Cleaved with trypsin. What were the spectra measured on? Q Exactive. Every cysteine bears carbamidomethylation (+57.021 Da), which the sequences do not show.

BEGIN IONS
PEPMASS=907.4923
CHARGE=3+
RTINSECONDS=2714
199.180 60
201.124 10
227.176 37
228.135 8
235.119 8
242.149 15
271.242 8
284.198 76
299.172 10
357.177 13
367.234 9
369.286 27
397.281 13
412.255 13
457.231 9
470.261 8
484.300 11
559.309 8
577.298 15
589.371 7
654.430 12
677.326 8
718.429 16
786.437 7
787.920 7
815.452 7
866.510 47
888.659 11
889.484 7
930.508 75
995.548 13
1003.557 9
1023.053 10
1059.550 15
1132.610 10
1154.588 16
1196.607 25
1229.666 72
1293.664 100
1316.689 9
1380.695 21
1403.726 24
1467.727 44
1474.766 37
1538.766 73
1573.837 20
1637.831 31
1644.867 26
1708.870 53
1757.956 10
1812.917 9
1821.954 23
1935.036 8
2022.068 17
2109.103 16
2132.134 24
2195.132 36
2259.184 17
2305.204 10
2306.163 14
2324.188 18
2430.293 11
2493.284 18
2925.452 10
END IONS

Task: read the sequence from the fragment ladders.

Precursor m/z 907.4923, charge 3+, neutral mass 2719.455 Da.

y series | from C-terminus | start H2O + H+ (19.018):
y ion 718.429: +699.411 = a gap (residues unknown)
y ion 930.508: +212.079 = a gap, perhaps D + P
y ion 1059.550: +129.042 = E
y ion 1196.607: +137.057 = H
y ion 1293.664: +97.057 = P
y ion 1380.695: +87.031 = S
y ion 1467.727: +87.032 = S
y ion 1538.766: +71.039 = A
y ion 1637.831: +99.065 = V
y ion 1708.870: +71.039 = A
y ion 1821.954: +113.084 = L/I
y ion 1935.036: +113.082 = L/I
y ion 2022.068: +87.032 = S
y ion 2109.103: +87.035 = S
y ion 2324.188: +215.085 = a gap, perhaps N + T, or Q + S
Taking the last y ion from MH+ leaves 396.27 = a gap (residues unknown)

For the b series, read from the N-terminus and start from a proton (1.007):
b2 227.176: +226.169 = a gap consistent with L/I + L/I
b3 284.198: +57.022 = G
b4 397.281: +113.083 = L/I
b ion 786.437: +389.156 = a gap (residues unknown)

What the steps support is <gap 226.169>GL<gap 215.085>SSLLAVASSPHE<gap 212.079><gap 699.411>; they leave the rest open. L = Leu or Ile.

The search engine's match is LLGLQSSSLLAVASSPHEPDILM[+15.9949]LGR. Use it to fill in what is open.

The gap of 226.169 is LL, calculated 226.168.
The gap of 215.085 is QS, calculated 215.091.
The gap of 212.079 is PD, calculated 212.080.
The gap of 699.411 is ILM[+15.9949]LGR, calculated 699.410.
Whole peptide: calculated 2719.458 Da, measured 2719.455.

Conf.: firm
What each peak is: {"199.18": "a2", "201.12": "int. SL", "227.18": "b2", "235.12": "int. PH", "242.15": "int. LQ", "284.20": "b3", "299.17": "int. GLQ", "369.29": "a4", "397.28": "b4", "412.26": "int. LGLQ", "654.43": "y6-CH4SO", "718.43": "y6", "786.44": "b8", "815.45": "y7-H2O", "866.51": "y8-CH4SO", "930.51": "y8", "995.55": "y9-CH4SO", "1059.55": "y9", "1132.61": "y10-CH4SO", "1196.61": "y10", "1229.67": "y11-CH4SO", "1293.66": "y11", "1316.69": "y12-CH4SO", "1380.70": "y12", "1403.73": "y13-CH4SO", "1467.73": "y13", "1474.77": "y14-CH4SO", "1538.77": "y14", "1573.84": "y15-CH4SO", "1637.83": "y15", "1644.87": "y16-CH4SO", "1708.87": "y16", "1757.96": "y17-CH4SO", "1821.95": "y17", "1935.04": "y18", "2022.07": "y19", "2109.10": "y20", "2132.13": "y21-CH4SO", "2306.16": "y22-H2O", "2324.19": "y22", "2430.29": "y24-CH4SO"}